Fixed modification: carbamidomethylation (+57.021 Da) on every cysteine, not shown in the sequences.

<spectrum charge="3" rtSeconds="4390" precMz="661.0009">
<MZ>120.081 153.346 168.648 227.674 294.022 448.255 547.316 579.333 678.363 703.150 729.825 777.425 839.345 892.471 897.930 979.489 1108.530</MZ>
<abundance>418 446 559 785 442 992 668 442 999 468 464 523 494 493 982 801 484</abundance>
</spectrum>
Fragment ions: 120.081 [immonium F], 448.255 [y4], 547.316 [y5], 678.363 [y6], 777.425 [y7], 892.471 [y8], 979.489 [y9], 1108.530 [y10]
Candidate peptides:
1. STASLLATQESDVMVGPFK (confidence 90%)
Mods: none
Theoretical neutral mass: 1979.9874 Da
Mass error: -3.3 ppm
Matched intensity: 51%
Bond coverage: 7 of 18
Protein: PALM2-AKAP2 fusion protein (PALM2AKAP2, Q9Y2D5)
Location: 923-941
Species: Homo sapiens
Order not shown by the fragments: S1-Q9, G16-K19

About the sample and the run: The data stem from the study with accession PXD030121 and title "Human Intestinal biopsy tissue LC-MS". Organism of origin: Homo sapiens. Sample conditions: material: colon biopsy tissue; clinical group: severe ulcerative colitis; treatment: none (no infliximab history). Enzyme: trypsin. Note that the data were acquired on Orbitrap Exploris 480 with HCD fragmentation.